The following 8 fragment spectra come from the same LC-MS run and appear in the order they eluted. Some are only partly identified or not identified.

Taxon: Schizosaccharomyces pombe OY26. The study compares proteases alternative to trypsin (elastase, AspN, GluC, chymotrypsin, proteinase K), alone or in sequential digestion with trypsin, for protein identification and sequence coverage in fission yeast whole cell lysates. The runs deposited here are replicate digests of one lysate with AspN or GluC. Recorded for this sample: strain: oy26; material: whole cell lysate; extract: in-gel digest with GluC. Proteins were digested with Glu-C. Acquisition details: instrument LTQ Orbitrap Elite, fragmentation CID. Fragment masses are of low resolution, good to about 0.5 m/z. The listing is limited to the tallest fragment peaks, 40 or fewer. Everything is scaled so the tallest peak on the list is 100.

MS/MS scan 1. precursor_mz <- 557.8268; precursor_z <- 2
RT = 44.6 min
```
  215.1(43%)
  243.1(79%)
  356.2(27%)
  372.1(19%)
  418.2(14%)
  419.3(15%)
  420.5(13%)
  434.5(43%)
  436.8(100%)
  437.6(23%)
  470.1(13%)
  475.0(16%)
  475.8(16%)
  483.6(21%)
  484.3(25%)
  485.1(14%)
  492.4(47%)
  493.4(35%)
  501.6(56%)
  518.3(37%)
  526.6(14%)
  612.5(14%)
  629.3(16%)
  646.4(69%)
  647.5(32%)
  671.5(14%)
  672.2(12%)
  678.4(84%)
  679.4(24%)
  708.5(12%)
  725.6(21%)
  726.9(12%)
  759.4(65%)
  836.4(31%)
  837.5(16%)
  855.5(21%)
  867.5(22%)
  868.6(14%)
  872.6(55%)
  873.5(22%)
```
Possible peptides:
* IEILKKQNE (99%)
Explained intensity: 55%
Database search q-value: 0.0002
Protein match: Putative nucleosome assembly protein C36B7.08c (SPBC36B7.08c, Q9HGN2)
Order not fixed by the main ion series: Q7-E9
Marked peaks: 215.1 a2 | 243.1 b2 | 356.2 b3 | 372.1 y3-H2O | 436.8 y7(2+) | 501.6 y8(2+) | 518.3 y4 | 629.3 y5-NH3 | 646.4 y5 | 647.5 y5 isotope | 708.5 b6-NH3 | 725.6 b6 | 759.4 y6 | 855.5 y7-NH3 | 872.6 y7 | 873.5 y7 isotope

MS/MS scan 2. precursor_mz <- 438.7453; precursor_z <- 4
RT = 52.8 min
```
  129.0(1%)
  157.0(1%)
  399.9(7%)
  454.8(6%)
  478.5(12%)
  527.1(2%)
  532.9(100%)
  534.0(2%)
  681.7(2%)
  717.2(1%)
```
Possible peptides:
* GVYAGAHAGKYIKAAKF (60%)
Marked peaks: 157.0 b2 | 454.8 y13(3+) | 478.5 y14(3+) | 532.9 y15(3+) | 681.7 y13(2+)

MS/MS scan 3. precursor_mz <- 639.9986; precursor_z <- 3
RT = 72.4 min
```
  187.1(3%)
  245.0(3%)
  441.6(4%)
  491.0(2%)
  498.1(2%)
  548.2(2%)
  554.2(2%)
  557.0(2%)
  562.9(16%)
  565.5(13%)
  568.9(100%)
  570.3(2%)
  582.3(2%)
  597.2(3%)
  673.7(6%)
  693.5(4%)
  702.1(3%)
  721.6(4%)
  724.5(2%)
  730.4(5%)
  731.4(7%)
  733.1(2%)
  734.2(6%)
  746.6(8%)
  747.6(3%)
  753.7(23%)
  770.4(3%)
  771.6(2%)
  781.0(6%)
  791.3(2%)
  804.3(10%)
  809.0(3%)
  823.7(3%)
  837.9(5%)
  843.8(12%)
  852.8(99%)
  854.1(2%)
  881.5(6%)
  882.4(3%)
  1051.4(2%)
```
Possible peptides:
* TIPDKQLAAVFHTHGGPE (99%)
Explained intensity: 71%
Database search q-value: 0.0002
Protein match: Alcohol dehydrogenase (adh1, P00332)
Order not fixed by the main ion series: T1-I2, K5-A8, A9-V10, T13-G15, P17-E18
Marked peaks: 187.1 a2 | 245.0 y2 | 562.9 y16-H2O(3+) or y16-NH3(3+) | 568.9 y16(3+) | 597.2 y6 | 734.2 y7 | 746.6 y14(2+) | 804.3 y15(2+) | 809.0 b15(2+) | 843.8 y16-H2O(2+) or y16-NH3(2+) | 852.8 y16(2+) | 881.5 y8 | 882.4 y8 isotope | 1051.4 y10

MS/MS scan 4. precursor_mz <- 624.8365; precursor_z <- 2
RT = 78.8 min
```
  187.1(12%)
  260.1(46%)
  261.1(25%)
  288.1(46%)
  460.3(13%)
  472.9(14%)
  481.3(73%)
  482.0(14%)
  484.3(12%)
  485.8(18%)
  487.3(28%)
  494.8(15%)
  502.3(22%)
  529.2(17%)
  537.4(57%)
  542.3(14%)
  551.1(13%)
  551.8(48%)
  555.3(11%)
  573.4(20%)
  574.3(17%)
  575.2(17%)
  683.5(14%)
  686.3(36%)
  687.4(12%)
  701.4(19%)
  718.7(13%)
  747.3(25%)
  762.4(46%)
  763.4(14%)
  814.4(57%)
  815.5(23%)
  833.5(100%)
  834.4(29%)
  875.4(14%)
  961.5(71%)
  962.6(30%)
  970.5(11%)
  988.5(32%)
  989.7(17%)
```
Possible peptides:
* TWKAMEKLLE (99%)
Explained intensity: 61%
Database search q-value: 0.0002
Protein match: Uncharacterized oxidoreductase C26F1.07 (SPAC26F1.07, Q10494)
Order not fixed by the main ion series: T1-W2, M5-E6
Marked peaks: 260.1 a2 | 288.1 b2 | 481.3 y8(2+) | 484.3 y4-H2O | 487.3 b4 | 494.8 b8(2+) | 502.3 y4 | 551.8 b9(2+) | 747.3 b6 | 762.4 y6 | 763.4 y6 isotope | 833.5 y7 | 834.4 y7 isotope | 875.4 b7 | 961.5 y8 | 962.6 y8 isotope | 970.5 b8-H2O | 988.5 b8 | 989.7 b8 isotope

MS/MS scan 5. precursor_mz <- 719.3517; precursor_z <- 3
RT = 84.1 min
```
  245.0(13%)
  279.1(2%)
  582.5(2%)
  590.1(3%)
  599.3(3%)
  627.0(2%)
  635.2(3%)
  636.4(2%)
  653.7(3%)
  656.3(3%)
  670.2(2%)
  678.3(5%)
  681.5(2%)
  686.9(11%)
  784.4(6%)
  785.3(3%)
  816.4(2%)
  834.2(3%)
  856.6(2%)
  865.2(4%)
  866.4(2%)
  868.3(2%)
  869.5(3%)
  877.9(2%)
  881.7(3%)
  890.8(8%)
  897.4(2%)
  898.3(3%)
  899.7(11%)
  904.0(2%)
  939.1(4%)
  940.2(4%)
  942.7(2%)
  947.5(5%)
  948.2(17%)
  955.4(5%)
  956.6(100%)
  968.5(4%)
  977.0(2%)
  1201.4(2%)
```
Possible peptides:
* RLQLAC(cam)GGVAQNSVDDLNPE (90%)
Explained intensity: 59%
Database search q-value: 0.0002
Protein match: T-complex protein 1 subunit zeta (cct6, O94515)
Order not fixed by the main ion series: R1-A5, C6-G8, A10-S13, V14-L17, P19-E20
Marked peaks: 245.0 y2 | 582.5 b5 | 678.3 b13(2+) | 784.4 y7-NH3 | 856.6 b8 | 890.8 b17-H2O(2+) | 899.7 b17(2+) | 955.4 b9 | 956.6 b18(2+) | 1201.4 y11

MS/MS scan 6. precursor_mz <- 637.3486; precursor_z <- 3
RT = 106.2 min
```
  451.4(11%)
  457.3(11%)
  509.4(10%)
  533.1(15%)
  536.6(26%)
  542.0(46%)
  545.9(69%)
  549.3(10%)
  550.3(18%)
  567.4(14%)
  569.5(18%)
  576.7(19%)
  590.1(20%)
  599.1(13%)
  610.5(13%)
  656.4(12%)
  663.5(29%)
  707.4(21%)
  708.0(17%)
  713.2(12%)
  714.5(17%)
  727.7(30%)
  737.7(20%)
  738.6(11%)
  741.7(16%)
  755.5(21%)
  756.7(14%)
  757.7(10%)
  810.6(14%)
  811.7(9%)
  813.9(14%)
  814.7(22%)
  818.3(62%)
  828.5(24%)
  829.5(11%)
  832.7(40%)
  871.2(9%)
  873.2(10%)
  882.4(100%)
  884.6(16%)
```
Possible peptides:
* QEPLVFNPTEVKAPLVE (99%)
Explained intensity: 41%
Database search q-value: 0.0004
Protein match: Calnexin homolog (cal1, P36581)
Order not fixed by the main ion series: Q1-V5, P8-T9, K12-A13, P14-L15
Marked peaks: 457.3 y4 | 542.0 y10(2+) | 567.4 b5 | 599.1 y11(2+) | 656.4 y6 | 714.5 b6 | 727.7 b13(2+) | 755.5 y7 | 828.5 b7 | 829.5 b7 isotope | 832.7 b15(2+) | 882.4 b16(2+) | 884.6 y8

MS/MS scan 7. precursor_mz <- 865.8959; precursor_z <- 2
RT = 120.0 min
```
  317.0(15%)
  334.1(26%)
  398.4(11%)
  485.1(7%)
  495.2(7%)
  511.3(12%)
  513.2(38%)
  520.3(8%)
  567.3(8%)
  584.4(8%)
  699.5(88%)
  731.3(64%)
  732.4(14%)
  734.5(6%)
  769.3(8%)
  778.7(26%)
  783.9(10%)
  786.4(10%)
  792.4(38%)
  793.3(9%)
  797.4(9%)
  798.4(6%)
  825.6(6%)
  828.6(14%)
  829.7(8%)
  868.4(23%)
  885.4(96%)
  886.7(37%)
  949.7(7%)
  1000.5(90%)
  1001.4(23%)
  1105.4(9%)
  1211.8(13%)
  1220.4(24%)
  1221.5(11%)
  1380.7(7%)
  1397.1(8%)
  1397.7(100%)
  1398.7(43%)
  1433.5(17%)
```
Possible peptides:
* IIANVDC(cam)VDPNWWE (99%)
Explained intensity: 60%
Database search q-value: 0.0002
Protein match: Protein app1 (app1, Q9P7E8)
Order not fixed by the main ion series: I1-A3, N4-V5, P10-N11, W13-E14
Marked peaks: 334.1 y2 | 511.3 b5 | 520.3 y3 | 731.3 y5 | 732.4 y5 isotope | 769.3 b7-NH3 | 786.4 b7 | 868.4 b8-NH3 | 885.4 b8 | 1000.5 b9 | 1001.4 b9 isotope | 1105.4 y8 | 1220.4 y9 | 1221.5 y9 isotope | 1380.7 b12-NH3 | 1397.7 b12 | 1398.7 b12 isotope | 1433.5 y11

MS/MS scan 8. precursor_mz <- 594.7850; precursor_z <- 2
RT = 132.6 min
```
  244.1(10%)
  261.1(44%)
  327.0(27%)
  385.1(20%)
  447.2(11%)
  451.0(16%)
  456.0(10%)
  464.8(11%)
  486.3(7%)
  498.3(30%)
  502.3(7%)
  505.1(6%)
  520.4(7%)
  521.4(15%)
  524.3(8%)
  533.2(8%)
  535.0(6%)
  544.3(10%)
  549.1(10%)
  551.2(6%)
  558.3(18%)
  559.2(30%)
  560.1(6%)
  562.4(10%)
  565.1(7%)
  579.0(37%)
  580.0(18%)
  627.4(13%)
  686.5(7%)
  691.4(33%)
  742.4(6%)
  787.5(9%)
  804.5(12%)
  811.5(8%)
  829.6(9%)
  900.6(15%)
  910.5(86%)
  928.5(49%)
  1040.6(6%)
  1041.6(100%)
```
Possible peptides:
* (ac)-VDQLEDSVIE (99%)
Explained intensity: 59%
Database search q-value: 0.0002
Protein match: ATP-dependent RNA helicase eIF4A (tif1, P47943)
Order not fixed by the main ion series: V1-Q3, S7-V8
Marked peaks: 244.1 y2-NH3 | 261.1 y2 | 385.1 b3 | 447.2 y4 | 498.3 b4 | 544.3 y5-H2O | 562.4 y5 | 627.4 b5 | 691.4 y6 | 742.4 b6 | 804.5 y7 | 811.5 b7-H2O | 910.5 b8-H2O | 928.5 b8 | 1041.6 b9